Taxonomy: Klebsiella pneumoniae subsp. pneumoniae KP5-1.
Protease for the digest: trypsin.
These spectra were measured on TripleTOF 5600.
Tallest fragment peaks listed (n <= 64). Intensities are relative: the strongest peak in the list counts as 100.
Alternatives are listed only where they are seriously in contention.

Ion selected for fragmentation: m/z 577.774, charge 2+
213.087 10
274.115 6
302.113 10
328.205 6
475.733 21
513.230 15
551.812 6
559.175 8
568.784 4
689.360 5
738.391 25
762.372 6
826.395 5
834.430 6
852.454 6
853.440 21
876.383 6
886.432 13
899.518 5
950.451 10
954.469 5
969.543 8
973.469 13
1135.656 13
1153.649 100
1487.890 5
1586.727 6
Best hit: FGPDPKPFSY (confidence 99%)
Matched intensity: 29% | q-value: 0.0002 | Observed mass: 1153.533 Da
Identified fragments:
213.087 10 unassigned
274.115 6 unassigned
302.113 10 unassigned
328.205 6 unassigned
475.733 21 y8++
513.230 15 y4+
551.812 6 unassigned
559.175 8 unassigned
568.784 4 precursor-H2O++
689.360 5 unassigned
738.391 25 y6+
762.372 6 unassigned
826.395 5 unassigned
834.430 6 unassigned
852.454 6 unassigned
853.440 21 unassigned
876.383 6 unassigned
886.432 13 b8+
899.518 5 unassigned
950.451 10 y8+
954.469 5 unassigned
969.543 8 unassigned
973.469 13 b9+
1135.656 13 unassigned
1153.649 100 unassigned
1487.890 5 unassigned
1586.727 6 unassigned